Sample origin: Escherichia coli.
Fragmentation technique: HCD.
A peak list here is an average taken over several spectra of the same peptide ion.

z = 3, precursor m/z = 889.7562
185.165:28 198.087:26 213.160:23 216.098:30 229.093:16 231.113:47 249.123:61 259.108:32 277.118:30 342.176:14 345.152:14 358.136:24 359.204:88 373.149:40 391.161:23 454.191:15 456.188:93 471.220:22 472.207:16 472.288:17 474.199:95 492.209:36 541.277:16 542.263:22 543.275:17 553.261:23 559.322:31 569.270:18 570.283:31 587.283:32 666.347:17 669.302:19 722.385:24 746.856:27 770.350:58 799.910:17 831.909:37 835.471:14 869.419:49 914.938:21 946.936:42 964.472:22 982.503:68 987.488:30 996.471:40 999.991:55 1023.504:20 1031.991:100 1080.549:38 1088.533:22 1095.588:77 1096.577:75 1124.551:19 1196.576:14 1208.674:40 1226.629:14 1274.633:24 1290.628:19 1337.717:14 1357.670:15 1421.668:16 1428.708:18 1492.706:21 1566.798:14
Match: EFNTIAVDDGIAM(+15.99)GHGGMLYSLPSR 70%; alternatively EFNTIAVDDGIAMGHGGM(+15.99)LYSLPSR 30%
Same sequence; the site is what is uncertain.
Protein match: Dihydroxy-acid dehydratase (ilvD, P05791)
Organism: Escherichia coli
Peak labels (first sequence): y20++ at 1031.991, b4-H2O at 474.199, y3 at 359.204, a2 at 249.123, y20-CH4SO++ at 999.991, y18++ at 946.936, b3-H2O at 373.149, y19++ at 996.471, y10 at 1080.549, y16++ at 831.909, b4 at 492.209, b2-H2O at 259.108, b5-H2O at 587.283, y5 at 559.322, internal NT at 216.098, b2 at 277.118, y14++ at 746.856, internal NT-H2O at 198.087, y6 at 722.385, y12 at 1274.633, b3 at 391.161, y21++ at 1088.533, y19-CH4SO++ at 964.472, y14 at 1492.706, y18-CH4SO++ at 914.938, y14-CH4SO at 1428.708, y16-CH4SO++ at 799.910, y4 at 472.288, y13 at 1421.668, y13-CH4SO at 1357.670, y7 at 835.471, y3-NH3 at 342.176